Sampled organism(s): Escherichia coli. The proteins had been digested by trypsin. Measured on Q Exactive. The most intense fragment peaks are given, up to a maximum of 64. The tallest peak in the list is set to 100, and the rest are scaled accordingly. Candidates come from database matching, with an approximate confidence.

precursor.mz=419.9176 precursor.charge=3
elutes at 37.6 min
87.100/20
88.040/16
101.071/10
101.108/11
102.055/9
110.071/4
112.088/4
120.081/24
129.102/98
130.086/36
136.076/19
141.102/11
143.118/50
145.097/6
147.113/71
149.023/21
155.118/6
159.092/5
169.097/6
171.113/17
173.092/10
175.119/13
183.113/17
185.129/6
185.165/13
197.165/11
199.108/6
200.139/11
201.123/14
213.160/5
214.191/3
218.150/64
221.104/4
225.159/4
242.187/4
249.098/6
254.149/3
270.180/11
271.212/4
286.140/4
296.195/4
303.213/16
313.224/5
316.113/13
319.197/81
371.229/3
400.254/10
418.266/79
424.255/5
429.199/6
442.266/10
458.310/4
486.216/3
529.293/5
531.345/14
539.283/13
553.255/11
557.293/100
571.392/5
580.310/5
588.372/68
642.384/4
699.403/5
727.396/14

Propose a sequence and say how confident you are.
KIAEDLGLVTAK (firm)

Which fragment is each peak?
imm D at 88.04 | a1+ at 101.11 | imm E at 102.06 | y1-H2O+ at 129.10 | y1-NH3+ at 130.09 | int(LG-CO) at 143.12 | int(TA-CO) at 145.10 | y1+ at 147.11 | int(LG) at 171.11 | int(TA) at 173.09 | int(IA) at 185.13 | int(LV-CO) at 185.17 | y2-H2O+ at 200.14 | y2-NH3+ at 201.12 | int(LV) at 213.16 | a2+ at 214.19 | y2+ at 218.15 | b2-NH3+ at 225.16 | b2+ at 242.19 | int(GLV) at 270.18 | int(DLG) at 286.14 | b3-NH3+ at 296.20 | b3+ at 313.22 | int(AED) at 316.11 | y3+ at 319.20 | int(GLVT) at 371.23 | y4-H2O+ at 400.25 | y4+ at 418.27 | b4-H2O+ at 424.26 | int(IAED) at 429.20 | b4+ at 442.27 | y5+ at 531.35 | b5-H2O+ at 539.28 | b5+ at 557.29 | y6+ at 588.37 | a7+ at 699.40 | b7+ at 727.40

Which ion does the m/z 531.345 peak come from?
You are looking at y5+ at m/z 531.345, which corresponds to the last 5 residues (LVTAK), charge 1+.

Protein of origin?
tRNA-specific 2-thiouridylase MnmA (mnmA, Q8X735), residues 180 to 191.

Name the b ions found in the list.
b2, b3, b4, b5 and b7.